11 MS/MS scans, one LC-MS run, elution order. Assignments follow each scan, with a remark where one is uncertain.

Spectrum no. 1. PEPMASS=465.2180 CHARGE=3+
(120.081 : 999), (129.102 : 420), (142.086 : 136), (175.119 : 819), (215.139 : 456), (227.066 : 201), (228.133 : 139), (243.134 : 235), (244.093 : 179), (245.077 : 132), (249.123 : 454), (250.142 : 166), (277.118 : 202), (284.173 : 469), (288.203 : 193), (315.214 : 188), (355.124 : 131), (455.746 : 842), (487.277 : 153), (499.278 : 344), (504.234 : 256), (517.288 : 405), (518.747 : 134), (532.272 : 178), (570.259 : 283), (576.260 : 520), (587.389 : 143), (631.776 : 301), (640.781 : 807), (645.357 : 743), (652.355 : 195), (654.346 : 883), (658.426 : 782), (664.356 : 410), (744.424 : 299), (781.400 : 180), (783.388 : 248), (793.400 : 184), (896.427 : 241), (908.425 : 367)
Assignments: {"immonium F": 120.081, "y1": 175.119, "a2": 215.139, "b2": 243.134, "y3-H2O": 499.278, "y3": 517.288, "y7 2+": 518.747, "y8 2+": 576.260, "y9-H2O 2+": 631.776, "y9 2+": 640.781, "y4": 664.356, "y5": 793.400, "y6": 908.425}
Possible sequences:
- IEDQDEFWK[+27.9949]R, speculative
Precursor neutral mass: 1392.632 Da

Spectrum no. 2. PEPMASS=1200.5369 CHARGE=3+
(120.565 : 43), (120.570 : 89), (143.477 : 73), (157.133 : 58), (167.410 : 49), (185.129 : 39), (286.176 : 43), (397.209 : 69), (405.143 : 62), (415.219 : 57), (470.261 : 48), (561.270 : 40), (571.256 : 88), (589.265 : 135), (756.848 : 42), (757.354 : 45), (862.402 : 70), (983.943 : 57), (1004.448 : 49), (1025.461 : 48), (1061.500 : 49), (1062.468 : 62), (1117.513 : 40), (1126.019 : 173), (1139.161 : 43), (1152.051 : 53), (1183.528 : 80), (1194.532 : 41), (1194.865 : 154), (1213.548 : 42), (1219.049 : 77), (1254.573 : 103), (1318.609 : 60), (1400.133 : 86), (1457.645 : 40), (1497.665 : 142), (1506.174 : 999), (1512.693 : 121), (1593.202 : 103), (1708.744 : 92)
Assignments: none
Possible sequences: unassigned
Precursor neutral mass: 3598.589 Da

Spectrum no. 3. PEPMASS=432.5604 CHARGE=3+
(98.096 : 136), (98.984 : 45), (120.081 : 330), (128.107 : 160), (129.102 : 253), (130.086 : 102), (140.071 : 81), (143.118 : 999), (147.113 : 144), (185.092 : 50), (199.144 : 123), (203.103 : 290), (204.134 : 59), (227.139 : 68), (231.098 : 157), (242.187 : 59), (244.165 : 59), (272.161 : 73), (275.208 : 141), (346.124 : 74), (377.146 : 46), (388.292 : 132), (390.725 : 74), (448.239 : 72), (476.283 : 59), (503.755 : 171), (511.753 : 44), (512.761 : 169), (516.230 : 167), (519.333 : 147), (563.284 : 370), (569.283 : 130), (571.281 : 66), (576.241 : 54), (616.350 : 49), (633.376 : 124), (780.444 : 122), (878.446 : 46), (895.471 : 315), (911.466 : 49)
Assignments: {"immonium F": 120.081, "y1-H2O": 129.102, "y1-NH3": 130.086, "a1": 143.118, "y1": 147.113, "internal TE-CO": 203.103, "internal TE": 231.098, "internal LK": 242.187, "a2": 244.165, "b2": 272.161, "y2": 275.208, "internal TED": 346.124, "internal DFN": 377.146, "y3": 388.292, "y6 2+": 390.725, "y7 2+": 448.239, "y8-H2O 2+": 503.755, "y8 2+": 512.761, "b4": 516.230, "y4": 519.333, "y9 2+": 563.284, "y5-NH3": 616.350, "y5": 633.376, "y6": 780.444, "y7-NH3": 878.446, "y7": 895.471}
Possible sequences:
- [+57.0215]-ITEDFNMLKK, good
Precursor neutral mass: 1294.659 Da

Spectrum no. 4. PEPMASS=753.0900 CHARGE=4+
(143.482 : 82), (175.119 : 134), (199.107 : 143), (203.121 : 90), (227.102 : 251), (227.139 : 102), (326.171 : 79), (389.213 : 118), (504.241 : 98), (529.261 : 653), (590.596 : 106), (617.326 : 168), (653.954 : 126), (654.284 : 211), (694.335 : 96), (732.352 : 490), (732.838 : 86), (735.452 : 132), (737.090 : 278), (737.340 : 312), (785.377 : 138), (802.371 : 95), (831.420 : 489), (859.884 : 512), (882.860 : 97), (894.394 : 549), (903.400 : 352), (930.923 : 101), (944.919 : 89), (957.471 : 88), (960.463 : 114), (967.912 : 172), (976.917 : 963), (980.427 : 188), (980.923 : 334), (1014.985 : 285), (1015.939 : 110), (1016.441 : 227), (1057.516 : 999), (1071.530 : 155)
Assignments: {"y1": 175.119, "internal PE-CO": 199.107, "internal PE": 227.102, "internal PEV": 326.171, "y3": 389.213, "y4": 504.241, "y9 2+": 529.261, "y5": 617.326, "b12 2+": 694.335, "y6": 732.352, "prec-CH4SO 4+": 737.090, "prec-CH4SO 4+ iso1": 737.340, "b7": 785.377, "b14 2+": 802.371, "y7": 831.420, "b15 2+": 859.884, "b16-H2O 2+": 894.394, "b16 2+": 903.400, "y8": 960.463, "b17-H2O 2+": 967.912, "b17 2+": 976.917, "b18-H2O 2+": 1016.441, "y9": 1057.516}
Possible sequences:
- [+26.0157]-RALTSDDDRPYADTDSM[+15.9949]PEVDLDVDR, fair
Precursor neutral mass: 3008.331 Da

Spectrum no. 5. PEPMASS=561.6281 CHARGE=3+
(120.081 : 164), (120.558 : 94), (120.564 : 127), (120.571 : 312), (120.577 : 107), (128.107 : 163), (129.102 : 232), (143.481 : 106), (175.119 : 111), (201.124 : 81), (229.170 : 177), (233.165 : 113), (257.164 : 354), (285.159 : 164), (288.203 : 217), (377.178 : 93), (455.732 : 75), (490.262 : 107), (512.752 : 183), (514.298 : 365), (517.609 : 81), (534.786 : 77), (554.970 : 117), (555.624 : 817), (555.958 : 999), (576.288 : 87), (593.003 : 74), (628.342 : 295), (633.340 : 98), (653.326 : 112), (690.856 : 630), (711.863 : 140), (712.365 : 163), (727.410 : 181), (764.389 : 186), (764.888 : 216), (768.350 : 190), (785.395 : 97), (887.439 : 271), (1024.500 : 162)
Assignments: {"immonium F": 120.081, "a1": 128.107, "y1": 175.119, "b2-H2O": 285.159, "y2": 288.203, "y8 2+": 512.752, "y4": 514.298, "prec-H2O 3+": 555.624, "prec-H2O 3+ iso1": 555.958, "b9-H2O 2+": 576.288, "y5": 628.342, "y10 2+": 633.340, "y11 2+": 690.856, "y6": 727.410, "y12 2+": 764.389, "y12 2+ iso1": 764.888, "y7": 887.439, "y8": 1024.500}
Possible sequences:
- [+42.0106]-LFDKIHC[+57.0215]VNPEIR, good
Precursor neutral mass: 1681.862 Da

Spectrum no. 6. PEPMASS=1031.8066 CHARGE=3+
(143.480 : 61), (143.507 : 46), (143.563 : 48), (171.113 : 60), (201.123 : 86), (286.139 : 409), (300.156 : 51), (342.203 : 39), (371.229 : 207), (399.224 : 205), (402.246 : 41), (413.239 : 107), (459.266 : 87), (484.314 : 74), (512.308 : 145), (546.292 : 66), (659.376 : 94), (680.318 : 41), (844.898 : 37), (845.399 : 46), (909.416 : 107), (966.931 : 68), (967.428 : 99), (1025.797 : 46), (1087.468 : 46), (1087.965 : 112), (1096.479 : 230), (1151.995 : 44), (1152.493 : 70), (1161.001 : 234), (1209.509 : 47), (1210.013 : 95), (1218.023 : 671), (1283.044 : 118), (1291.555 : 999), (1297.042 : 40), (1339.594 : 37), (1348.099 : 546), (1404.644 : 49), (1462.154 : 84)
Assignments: {"b2": 171.113, "b3": 286.139, "internal ADI": 300.156, "internal DIL": 342.203, "a4": 371.229, "b4": 399.224, "y3": 402.246, "internal ADIL": 413.239, "a5": 484.314, "b5": 512.308, "b6": 659.376, "y10 2+": 680.318, "y13 2+": 844.898, "y13 2+ iso1": 845.399, "y14 2+": 909.416, "y15 2+": 966.931, "y15 2+ iso1": 967.428, "prec-H2O 3+": 1025.797, "y17-H2O 2+": 1087.468, "y17-NH3 2+": 1087.965, "y17 2+": 1096.479, "y18-H2O 2+": 1151.995, "y18-NH3 2+": 1152.493, "y18 2+": 1161.001, "y19-NH3 2+": 1209.509, "y19-NH3 2+ iso1": 1210.013, "y19 2+": 1218.023, "y20-NH3 2+": 1283.044, "y20 2+": 1291.555, "y21-NH3 2+": 1339.594, "y21 2+": 1348.099, "y22 2+": 1404.644, "y23 2+": 1462.154}
Possible sequences:
- VADILFNEQMDETEVEERNEQD[+57.0215]VQR, speculative
- VADILFNEQMDETEVEERNE[+57.0215]QDVQR, speculative
- VADILFNEQMDETEVEE[+57.0215]RNEQDVQR, speculative
- VADILFNEQMDETEVE[+57.0215]ERNEQDVQR, speculative
Precursor neutral mass: 3092.398 Da

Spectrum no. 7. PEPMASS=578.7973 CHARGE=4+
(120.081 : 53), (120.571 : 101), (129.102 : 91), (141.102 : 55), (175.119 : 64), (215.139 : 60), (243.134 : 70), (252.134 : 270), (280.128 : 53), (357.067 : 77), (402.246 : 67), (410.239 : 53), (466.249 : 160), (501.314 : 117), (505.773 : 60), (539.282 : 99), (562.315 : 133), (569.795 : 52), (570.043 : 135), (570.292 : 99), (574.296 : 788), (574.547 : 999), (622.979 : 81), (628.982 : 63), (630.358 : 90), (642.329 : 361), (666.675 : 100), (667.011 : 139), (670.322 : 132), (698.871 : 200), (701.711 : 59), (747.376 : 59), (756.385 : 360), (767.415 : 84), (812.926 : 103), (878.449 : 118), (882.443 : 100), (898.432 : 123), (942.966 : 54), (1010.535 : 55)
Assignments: {"y1": 175.119, "internal IE-CO": 215.139, "internal IE": 243.134, "y3": 402.246, "b3-H2O": 410.239, "y11 3+": 466.249, "y4": 501.314, "y8 2+": 505.773, "b4-H2O": 539.282, "y9 2+": 562.315, "prec-H2O 4+": 574.296, "prec-NH3 4+": 574.547, "y15 3+": 628.982, "y5": 630.358, "y10 2+": 642.329, "y16 3+": 666.675, "y16 3+ iso1": 667.011, "b5-H2O": 670.322, "y11 2+": 698.871, "y12-H2O 2+": 747.376, "y12 2+": 756.385, "y6": 767.415, "y13 2+": 812.926, "y14 2+": 878.449, "y7": 882.443, "b7-H2O": 898.432, "y15 2+": 942.966, "y8": 1010.535}
Possible sequences:
- EK[+57.0215]IEMLDLC[+57.0215]LKDHEVNIR, tentative
- E[+57.0215]KIEMLDLC[+57.0215]LKDHEVNIR, speculative
- [+57.0215]-EKIEMLDLC[+57.0215]LKDHEVNIR, speculative
Precursor neutral mass: 2311.160 Da

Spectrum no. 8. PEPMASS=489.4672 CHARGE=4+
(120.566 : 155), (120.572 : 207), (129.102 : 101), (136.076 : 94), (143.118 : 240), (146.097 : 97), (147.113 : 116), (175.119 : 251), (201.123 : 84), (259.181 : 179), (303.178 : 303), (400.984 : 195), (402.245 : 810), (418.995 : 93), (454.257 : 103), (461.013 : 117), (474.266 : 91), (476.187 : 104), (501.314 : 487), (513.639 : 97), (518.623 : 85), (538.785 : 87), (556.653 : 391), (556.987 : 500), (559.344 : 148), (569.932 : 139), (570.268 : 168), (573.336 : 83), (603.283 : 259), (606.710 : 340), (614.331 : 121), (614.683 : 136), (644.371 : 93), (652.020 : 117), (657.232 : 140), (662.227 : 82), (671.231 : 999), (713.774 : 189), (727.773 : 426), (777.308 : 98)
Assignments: {"y1": 175.119, "y2": 303.178, "y3": 402.245, "y4": 501.314, "y14 3+": 569.932, "y14 3+ iso1": 570.268, "b10 2+": 606.710, "b11-H2O 2+": 662.227, "b11 2+": 671.231, "b12 2+": 727.773, "b13 2+": 777.308}
Possible sequences:
- C[+57.0215]SPFGMEHLDEIVVQR and a calcium ion in place of two protons (+37.947 Da), position not fixed by the fragments, tentative
Precursor neutral mass: 1953.840 Da

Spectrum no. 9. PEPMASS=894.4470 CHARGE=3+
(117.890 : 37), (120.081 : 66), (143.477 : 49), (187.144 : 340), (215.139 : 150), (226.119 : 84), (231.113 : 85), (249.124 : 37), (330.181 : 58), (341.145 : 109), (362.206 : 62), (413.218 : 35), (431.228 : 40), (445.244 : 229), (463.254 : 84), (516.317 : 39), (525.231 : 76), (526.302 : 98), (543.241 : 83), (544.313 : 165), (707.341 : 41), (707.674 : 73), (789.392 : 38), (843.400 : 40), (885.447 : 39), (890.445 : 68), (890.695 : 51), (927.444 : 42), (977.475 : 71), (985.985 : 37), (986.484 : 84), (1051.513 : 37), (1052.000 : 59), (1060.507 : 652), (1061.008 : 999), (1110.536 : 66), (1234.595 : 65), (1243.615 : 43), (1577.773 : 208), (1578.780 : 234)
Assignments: {"immonium F": 120.081, "a2": 187.144, "b2": 215.139, "internal PQ": 226.119, "y2": 249.124, "internal PQD": 341.145, "b3": 362.206, "b4-H2O": 445.244, "b4": 463.254, "internal PQDTT": 543.241, "b5-H2O": 544.313, "y15 2+": 789.392, "y17 2+": 890.445, "b9-NH3": 986.484, "y20-H2O 2+": 1051.513, "y20-NH3 2+": 1052.000, "y20 2+": 1060.507, "y20 2+ iso1": 1061.008, "y11-NH3": 1234.595, "y15": 1577.773, "y15 iso1": 1578.780}
Possible sequences:
- TIFTVPQDTTPGATSNDLHHLVSVM, good
Precursor neutral mass: 2680.319 Da

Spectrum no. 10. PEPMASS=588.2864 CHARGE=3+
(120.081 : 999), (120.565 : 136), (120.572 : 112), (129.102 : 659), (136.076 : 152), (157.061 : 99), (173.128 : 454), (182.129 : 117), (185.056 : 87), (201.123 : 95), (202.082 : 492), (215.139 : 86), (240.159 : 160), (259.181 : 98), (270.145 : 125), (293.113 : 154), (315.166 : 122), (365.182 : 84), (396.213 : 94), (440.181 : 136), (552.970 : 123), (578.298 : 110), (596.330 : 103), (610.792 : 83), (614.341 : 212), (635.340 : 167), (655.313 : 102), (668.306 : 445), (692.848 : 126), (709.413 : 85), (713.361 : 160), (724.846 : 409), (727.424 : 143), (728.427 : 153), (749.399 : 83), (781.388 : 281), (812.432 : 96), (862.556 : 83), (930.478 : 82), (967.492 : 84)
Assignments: none
Possible sequences: no reliable match
Precursor neutral mass: 1761.837 Da

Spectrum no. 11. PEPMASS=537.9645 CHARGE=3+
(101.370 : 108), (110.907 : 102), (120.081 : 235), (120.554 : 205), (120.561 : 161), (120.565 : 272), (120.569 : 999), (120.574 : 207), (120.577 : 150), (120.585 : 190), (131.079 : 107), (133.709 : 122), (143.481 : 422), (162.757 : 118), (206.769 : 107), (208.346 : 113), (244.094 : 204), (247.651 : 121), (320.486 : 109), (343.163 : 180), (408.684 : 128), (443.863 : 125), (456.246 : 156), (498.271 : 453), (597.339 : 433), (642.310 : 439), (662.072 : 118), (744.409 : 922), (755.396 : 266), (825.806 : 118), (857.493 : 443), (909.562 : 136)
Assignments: {"immonium F": 120.081, "b2": 244.094, "b3": 343.163, "b4": 456.246, "y4": 498.271, "y5": 597.339, "b6": 642.310, "y6": 744.409, "b7": 755.396, "y7": 857.493}
Possible sequences:
- [+42.0106]-SNVIDALLFVFGFK, good
Precursor neutral mass: 1610.872 Da

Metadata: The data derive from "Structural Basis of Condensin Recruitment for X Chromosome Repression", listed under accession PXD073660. Species sampled: Caenorhabditis elegans. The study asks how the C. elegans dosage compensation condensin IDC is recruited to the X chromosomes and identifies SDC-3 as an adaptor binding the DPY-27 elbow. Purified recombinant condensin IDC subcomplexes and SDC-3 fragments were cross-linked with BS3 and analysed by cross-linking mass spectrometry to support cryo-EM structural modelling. Sample details: treatment: BS3 cross-linking; dose: 0.5 mM BS3; extract: in-gel trypsin digest of cross-linked bands. Peptides were generated by digestion with trypsin. Instrument | Orbitrap Ascend.